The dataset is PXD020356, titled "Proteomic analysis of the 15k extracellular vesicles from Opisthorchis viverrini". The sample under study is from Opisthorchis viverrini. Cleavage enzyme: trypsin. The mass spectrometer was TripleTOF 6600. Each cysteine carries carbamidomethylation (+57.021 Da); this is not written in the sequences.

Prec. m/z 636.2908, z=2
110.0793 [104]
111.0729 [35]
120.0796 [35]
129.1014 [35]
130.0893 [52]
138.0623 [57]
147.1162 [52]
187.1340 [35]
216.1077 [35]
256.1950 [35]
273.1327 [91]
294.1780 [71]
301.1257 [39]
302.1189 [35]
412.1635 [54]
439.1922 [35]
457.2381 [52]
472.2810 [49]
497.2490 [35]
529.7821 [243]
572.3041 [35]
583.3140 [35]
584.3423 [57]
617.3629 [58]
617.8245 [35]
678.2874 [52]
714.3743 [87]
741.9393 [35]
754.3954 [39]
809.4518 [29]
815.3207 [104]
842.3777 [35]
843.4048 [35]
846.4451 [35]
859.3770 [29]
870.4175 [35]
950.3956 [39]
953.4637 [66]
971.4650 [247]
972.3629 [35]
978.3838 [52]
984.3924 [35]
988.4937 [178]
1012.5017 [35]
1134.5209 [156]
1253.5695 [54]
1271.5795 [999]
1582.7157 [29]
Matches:
* HYEQAADYFK (90%)
Molecular formula: C59H78N14O18; Theoretical neutral mass: 1270.5619 Da; Bonds covered: 3 of 9
Assigned peaks:
294.1780 → y2
457.2381 → y3
301.1257 → b2
815.3207 → b7
978.3838 → b8
129.1014 → y1-H2O
273.1327 → a2
950.3956 → a8
120.0796 → F immonium